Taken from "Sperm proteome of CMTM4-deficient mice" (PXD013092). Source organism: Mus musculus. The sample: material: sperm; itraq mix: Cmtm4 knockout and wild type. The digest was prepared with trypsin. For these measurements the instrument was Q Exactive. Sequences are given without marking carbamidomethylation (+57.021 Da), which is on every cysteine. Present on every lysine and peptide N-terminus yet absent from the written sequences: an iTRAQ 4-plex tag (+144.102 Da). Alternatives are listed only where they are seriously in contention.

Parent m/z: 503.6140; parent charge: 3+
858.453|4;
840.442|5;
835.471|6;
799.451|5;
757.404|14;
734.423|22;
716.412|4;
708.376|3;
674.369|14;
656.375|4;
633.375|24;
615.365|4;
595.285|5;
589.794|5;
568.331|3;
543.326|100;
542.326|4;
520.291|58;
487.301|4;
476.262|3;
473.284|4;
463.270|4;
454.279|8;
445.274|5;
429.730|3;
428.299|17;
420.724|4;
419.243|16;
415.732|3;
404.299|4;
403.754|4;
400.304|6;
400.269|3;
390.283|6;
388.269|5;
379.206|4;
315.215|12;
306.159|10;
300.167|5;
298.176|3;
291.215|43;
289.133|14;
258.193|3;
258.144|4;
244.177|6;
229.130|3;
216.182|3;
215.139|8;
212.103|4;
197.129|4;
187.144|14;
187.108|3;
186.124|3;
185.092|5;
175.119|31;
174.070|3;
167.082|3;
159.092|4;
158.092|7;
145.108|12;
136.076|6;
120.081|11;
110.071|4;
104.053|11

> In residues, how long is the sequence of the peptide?
The peptide has 12 residues.

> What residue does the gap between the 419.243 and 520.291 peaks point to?
Difference 101.048, in line with threonine (T) (residue mass 101.048).

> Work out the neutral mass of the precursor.
Mass (neutral) 1507.820 Da, computed as (m/z − 1.00728) × 3.

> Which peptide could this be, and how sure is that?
{"VALDMTTLTIMR": "near certain"}

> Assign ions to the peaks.
175.12 (y(1) +R) | 306.16 (y(2) +M) | 419.24 (y(3) +I) | 520.29 (y(4) +T) | 633.38 (y(5) +L) | 734.42 (y(6) +T) | 835.47 (y(7) +T) | 244.18 (b(1) +V) | 315.22 (b(2) +A) | 428.30 (b(3) +L) | 543.33 (b(4) +D) | 674.37 (b(5) +M) | 158.09 (y(1)-NH3) | 289.13 (y(2)-NH3) | 615.37 (y(5)-H2O) | 716.41 (y(6)-H2O) | 757.40 (b(6)-H2O) | 858.45 (b(7)-H2O) | 216.18 (a(1)) | 400.30 (a(3)) | 187.14 (internal-TL-CO) | 197.13 (internal-TL-H2O) | 215.14 (internal-TL) | 104.05 (immonium M) | 145.11 (intact tag)